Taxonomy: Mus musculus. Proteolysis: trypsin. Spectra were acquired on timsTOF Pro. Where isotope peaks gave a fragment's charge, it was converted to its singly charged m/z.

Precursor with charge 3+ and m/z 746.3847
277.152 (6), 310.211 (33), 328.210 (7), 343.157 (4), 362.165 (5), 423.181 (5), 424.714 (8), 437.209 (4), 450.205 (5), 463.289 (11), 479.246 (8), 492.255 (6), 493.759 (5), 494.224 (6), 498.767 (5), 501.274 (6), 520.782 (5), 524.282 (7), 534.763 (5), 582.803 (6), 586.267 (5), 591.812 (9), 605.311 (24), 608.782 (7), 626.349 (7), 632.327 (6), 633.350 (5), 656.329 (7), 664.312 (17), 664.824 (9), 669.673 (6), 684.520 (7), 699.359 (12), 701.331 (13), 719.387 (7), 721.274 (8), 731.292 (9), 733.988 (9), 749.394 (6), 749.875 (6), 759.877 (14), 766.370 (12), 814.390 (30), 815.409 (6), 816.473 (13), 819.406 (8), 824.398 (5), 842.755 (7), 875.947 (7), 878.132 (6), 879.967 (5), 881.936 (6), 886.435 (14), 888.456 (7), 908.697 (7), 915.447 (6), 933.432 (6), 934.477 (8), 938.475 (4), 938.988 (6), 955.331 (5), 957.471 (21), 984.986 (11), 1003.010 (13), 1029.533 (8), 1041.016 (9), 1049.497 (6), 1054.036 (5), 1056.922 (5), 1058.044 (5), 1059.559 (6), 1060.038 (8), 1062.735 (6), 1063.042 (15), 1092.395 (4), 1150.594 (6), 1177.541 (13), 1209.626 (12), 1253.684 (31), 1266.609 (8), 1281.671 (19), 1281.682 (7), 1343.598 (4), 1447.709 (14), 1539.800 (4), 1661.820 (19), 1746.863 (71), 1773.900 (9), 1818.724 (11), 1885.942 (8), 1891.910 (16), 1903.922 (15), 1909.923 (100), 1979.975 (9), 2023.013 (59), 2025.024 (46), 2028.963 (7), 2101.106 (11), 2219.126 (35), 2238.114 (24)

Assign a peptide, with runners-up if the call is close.
LTLYDIAHTPGVAADLSHIET (99%)

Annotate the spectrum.
310.21 -> b3-H2O+ | 582.80 -> b11-H2O++ | 591.81 -> b11++ | 605.31 -> y12++ | 699.36 -> y6+ | 719.39 -> b6+ | 759.88 -> y15++ | 814.39 -> y7+ | 938.48 -> b18++ | 1003.01 -> y19-H2O++ | 1059.56 -> b20++ | 1209.63 -> y12+ | 1253.68 -> a12+ | 1281.68 -> b12+ | 1447.71 -> y14+ | 1746.86 -> y17+ | 1891.91 -> y18-H2O+ | 1909.92 -> y18+ | 2023.01 -> y19+

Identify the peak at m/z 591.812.
For m/z 591.812, the assignment is b11++: the first 11 residues (LTLYDIAHTPG), charge 2+.

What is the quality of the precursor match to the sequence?
Error in ppm: -2.4 (calculated m/z 746.3865).

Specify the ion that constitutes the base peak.
The peak at m/z 1909.923 is assigned to y18+, which represents the last 18 residues (YDIAHTPGVAADLSHIET), charge 1+.

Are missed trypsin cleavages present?
No, none.